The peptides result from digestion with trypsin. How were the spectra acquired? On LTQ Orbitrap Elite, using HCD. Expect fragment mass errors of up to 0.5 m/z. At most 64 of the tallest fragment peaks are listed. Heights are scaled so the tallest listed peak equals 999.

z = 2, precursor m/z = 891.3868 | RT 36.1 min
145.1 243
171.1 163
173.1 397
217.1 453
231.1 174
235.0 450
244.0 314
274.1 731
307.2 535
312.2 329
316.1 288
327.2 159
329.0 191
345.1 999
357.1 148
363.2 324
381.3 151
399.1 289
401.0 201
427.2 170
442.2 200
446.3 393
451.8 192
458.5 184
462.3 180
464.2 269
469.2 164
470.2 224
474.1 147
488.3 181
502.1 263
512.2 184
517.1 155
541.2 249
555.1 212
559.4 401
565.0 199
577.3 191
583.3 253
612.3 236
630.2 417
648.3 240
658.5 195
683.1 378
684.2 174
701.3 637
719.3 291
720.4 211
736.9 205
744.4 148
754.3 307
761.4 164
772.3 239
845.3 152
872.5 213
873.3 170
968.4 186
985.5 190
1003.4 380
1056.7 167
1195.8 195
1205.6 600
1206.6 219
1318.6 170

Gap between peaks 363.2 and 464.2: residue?
The match is threonine (T): gap 101.0, residue mass 101.0.

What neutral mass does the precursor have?
1780.759 Da, from (m/z − 1.00728) × 2.

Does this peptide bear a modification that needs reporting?
No, none.

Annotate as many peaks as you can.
{"235.0": "y2+ +DT", "363.2": "y4+ +AG", "464.2": "y5+ +T", "1205.6": "y13+", "462.3": "b5+", "648.3": "b7+ +DA", "719.3": "b8+ +A", "1003.4": "b11+ +GNL", "1318.6": "b14+ +SDL", "217.1": "y2-H2O+", "274.1": "y3-H2O+", "345.1": "y4-H2O+", "761.4": "y8-H2O+", "630.2": "b7-H2O+", "701.3": "b8-H2O+", "985.5": "b11-H2O+", "577.3": "y6+ or b6+", "1206.6": "y13+ isotope"}

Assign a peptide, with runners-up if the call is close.
TGTSDDAAGNLSDLTAGDT
Estimated probability: 0.99